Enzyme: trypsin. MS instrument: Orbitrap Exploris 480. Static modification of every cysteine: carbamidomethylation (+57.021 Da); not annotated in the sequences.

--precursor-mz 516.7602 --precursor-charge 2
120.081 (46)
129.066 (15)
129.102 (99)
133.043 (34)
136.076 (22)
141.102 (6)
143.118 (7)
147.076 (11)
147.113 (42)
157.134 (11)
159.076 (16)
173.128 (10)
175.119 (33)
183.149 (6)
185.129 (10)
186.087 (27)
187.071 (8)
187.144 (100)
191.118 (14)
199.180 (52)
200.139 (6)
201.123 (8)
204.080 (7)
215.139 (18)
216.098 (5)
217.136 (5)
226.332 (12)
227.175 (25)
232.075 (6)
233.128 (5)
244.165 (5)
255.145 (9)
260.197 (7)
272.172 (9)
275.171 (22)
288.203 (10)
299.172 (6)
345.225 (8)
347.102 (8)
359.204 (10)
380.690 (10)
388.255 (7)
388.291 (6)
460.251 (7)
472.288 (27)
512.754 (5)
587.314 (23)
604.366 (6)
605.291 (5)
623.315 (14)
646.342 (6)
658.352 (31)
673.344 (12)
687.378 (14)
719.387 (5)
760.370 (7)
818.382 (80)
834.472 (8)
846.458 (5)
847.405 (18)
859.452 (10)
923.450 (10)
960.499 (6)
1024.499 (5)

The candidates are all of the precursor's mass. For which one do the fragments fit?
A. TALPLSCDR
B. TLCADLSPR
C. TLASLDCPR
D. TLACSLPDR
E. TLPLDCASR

Answer: B
Number of matched b and y ions: 1 for A, 8 for B, 4 for C, 4 for D and 3 for E.

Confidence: very high
Peak labels:
m/z 133.043: immonium C(cam)
m/z 175.119: y1
m/z 187.144: a2
m/z 215.139: b2
m/z 255.145: y2-NH3
m/z 272.172: y2
m/z 347.102: internal-CAD
m/z 359.204: y3
m/z 472.288: y4
m/z 587.314: y5
m/z 658.352: y6
m/z 818.382: y7